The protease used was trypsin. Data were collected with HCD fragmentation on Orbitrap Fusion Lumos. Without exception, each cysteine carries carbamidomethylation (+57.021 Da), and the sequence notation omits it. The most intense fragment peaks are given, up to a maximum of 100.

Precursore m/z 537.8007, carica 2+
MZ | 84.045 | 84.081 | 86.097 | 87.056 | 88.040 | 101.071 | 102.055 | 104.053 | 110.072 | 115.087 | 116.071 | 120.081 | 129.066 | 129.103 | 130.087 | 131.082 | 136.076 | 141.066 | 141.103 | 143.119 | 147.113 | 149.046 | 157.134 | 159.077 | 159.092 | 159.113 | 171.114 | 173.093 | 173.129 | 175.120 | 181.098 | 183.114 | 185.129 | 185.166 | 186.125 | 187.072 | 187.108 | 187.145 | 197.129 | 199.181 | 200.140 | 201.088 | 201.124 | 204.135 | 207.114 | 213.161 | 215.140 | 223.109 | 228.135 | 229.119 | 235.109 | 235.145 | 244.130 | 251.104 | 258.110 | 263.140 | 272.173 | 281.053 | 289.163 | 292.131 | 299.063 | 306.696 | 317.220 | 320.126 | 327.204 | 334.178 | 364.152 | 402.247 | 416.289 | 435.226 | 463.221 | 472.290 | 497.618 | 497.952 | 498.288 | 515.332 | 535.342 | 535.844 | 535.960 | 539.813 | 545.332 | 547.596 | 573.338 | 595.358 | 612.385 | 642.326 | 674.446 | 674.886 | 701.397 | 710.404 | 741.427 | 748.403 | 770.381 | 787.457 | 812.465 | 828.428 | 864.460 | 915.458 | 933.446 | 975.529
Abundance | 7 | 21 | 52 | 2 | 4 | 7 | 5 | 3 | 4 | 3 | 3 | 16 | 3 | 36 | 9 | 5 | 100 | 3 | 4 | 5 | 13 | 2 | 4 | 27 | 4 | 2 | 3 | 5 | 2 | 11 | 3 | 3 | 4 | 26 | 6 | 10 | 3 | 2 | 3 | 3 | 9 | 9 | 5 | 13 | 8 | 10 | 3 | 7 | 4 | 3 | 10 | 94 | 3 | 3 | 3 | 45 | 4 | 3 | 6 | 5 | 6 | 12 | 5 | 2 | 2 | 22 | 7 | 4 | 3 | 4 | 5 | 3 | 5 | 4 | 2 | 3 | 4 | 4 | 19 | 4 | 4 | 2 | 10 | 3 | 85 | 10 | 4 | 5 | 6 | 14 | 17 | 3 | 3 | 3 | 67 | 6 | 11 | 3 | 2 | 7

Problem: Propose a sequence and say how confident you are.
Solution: VYAEPLINR
Estimated probability: 99%

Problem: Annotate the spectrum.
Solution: 175.120 [y1+] | 289.163 [y2+] | 402.247 [y3+] | 515.332 [y4+] | 612.385 [y5+] | 306.696 [y5++] | 741.427 [y6+] | 812.465 [y7+] | 975.529 [y8+] | 263.140 [b2+] | 334.178 [b3+] | 463.221 [b4+] | 595.358 [y5-NH3+] | 235.145 [a2+] | 435.226 [a4+] | 173.093 [int AE-CO] | 200.140 [int IN-CO] | 201.088 [int AE] | 207.114 [int YA-CO] | 228.135 [int IN] | 235.109 [int YA] | 364.152 [int YAE] | 84.045 [imm. E-H2O] | 86.097 [imm. L/I] | 87.056 [imm. N] | 102.055 [imm. E] | 136.076 [imm. Y]

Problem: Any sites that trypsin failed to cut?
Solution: Zero.

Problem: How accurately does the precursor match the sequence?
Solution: The calculated m/z is 537.8007, so the error is -0.1 ppm.